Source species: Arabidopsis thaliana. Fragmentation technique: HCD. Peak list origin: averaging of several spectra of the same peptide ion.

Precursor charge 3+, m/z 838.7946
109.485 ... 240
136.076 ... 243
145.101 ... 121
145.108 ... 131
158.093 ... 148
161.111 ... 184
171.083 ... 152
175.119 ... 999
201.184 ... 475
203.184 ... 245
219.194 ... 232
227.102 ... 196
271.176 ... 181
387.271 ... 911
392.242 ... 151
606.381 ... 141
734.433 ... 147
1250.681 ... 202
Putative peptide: [iTRAQ8plex]-STIQC[Carbamidomethyl]LTRPELYFVDVLR, 90%
Calculated mass: 2513.3619 Da; Matched intensity: 65%; Bonds covered: 6 of 17; Organism: Arabidopsis thaliana
Marked peaks: {"136.076": "Y immonium", "158.093": "y(1)-NH3", "175.119": "y(1)", "227.102": "int(PE)", "271.176": "y(2)-NH3", "387.271": "y(3)", "392.242": "b(1)", "606.381": "b(3)", "734.433": "b(4)", "1250.681": "y(10)"}